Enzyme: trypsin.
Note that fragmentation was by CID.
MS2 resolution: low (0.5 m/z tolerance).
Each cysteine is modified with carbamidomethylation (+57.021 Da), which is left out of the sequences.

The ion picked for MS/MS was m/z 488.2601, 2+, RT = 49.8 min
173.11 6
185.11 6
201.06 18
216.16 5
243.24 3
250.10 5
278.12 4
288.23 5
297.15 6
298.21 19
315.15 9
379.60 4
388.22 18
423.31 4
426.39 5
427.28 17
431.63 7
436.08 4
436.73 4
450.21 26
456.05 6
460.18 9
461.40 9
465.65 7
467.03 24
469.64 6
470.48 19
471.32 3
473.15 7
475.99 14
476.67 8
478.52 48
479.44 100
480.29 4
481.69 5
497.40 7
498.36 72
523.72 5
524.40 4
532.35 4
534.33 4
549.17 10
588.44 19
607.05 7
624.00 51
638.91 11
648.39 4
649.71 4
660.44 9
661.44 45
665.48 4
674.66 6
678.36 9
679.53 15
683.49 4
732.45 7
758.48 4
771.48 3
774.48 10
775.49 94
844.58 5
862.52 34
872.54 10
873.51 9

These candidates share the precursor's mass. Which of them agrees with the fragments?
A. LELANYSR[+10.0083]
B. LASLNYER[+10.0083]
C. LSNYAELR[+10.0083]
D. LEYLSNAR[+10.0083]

LSNYAELR[+10.0083], choice C. b and y ions that find a matching peak: 6 for A, 3 for B, 15 for C and 4 for D.

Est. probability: 0.99
Fragment ions: 173.11 (a2); 185.11 (y1); 201.06 (b2); 297.15 (b3-H2O); 298.21 (b3-NH3 or y2); 315.15 (b3); 388.22 (y6²⁺); 427.28 (y3); 460.18 (b4-H2O); 479.44 (p-H2O²⁺); 498.36 (y4); 532.35 (b5-NH3); 660.44 (b6-H2O); 661.44 (y5); 678.36 (b6); 758.48 (y6-NH3); 774.48 (b7-NH3); 775.49 (y6); 862.52 (y7)